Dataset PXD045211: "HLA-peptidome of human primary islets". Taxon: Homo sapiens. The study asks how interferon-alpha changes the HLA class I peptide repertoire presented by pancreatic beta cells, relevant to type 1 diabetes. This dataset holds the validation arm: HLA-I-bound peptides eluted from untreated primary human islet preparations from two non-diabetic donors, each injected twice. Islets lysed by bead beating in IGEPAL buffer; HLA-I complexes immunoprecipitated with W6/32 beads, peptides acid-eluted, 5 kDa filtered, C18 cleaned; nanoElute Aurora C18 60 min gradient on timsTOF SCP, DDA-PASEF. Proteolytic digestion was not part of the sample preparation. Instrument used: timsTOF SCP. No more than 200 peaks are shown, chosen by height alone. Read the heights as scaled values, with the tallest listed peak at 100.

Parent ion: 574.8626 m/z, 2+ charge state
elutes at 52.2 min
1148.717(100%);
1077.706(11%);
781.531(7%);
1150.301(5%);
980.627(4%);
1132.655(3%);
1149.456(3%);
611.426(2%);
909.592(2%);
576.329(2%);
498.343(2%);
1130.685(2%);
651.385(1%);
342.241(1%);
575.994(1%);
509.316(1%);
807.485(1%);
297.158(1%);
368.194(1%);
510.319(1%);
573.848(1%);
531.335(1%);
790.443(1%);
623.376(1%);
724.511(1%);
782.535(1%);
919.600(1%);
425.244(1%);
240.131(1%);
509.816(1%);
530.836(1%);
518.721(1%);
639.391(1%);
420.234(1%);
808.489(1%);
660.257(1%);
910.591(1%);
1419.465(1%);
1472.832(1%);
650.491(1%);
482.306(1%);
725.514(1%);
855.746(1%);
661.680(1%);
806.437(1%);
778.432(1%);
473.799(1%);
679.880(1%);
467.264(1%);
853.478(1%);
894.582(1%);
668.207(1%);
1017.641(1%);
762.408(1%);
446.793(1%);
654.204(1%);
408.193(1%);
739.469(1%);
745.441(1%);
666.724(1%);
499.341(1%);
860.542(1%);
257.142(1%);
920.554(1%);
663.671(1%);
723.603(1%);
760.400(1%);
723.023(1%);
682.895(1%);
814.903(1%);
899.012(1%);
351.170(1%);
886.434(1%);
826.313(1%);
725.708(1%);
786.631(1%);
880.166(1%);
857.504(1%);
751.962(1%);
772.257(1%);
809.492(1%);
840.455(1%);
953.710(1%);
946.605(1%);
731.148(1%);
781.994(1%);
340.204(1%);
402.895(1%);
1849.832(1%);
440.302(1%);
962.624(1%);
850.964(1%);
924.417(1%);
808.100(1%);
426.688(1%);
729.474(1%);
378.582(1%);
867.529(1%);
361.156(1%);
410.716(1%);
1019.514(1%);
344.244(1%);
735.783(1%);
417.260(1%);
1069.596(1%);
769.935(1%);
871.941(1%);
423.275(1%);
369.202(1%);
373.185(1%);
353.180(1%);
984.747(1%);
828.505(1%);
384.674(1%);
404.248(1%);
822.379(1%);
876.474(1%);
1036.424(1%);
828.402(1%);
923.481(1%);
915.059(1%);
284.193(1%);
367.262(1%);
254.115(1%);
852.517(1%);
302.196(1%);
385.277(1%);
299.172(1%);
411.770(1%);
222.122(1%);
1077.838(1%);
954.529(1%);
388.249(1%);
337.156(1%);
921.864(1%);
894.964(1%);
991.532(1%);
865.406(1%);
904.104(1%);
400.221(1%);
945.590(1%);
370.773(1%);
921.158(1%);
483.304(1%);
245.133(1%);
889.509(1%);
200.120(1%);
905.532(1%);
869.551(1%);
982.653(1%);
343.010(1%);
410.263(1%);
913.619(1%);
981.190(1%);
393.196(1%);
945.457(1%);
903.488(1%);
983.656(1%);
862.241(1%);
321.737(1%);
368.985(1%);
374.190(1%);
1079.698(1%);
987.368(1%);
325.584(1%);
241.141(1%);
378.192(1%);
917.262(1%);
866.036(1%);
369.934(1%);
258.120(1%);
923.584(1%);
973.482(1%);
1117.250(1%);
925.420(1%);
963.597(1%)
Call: APAQGLLRPIL
Probability: 0.99
Modified residues: none
Molecular formula: C53H93N15O13
Precursor mass error: +2.5 ppm
Share of listed intensity explained: 71%
Source protein: Prostasin (PRSS8, Q16651)
Order taken from the database: A1-P2, P9-I10
Labelled peaks:
1148.717  precursor
781.531  y7
980.627  y9
611.426  y5
909.592  y8
498.343  y4
651.385  b7
342.241  y3
509.316  b10 2+
807.485  b8
297.158  int PAQ
368.194  b4
724.511  y6
782.535  y7 iso1
240.131  b3
509.816  b10 2+ iso1
530.836  y10-NH3 2+
808.489  b8 iso1
910.591  y8 iso1
482.306  y9-NH3 2+
725.514  y6 iso1
467.264  int PAQGL
408.193  b5-NH3
499.341  y4 iso1
351.170  b4-NH3
809.492  b8 iso2
340.204  a4
440.302  int GLLR
369.202  b4 iso1
404.248  b8 2+
284.193  int GLL
299.172  int QGL
222.122  b3-H2O
963.597  y9-NH3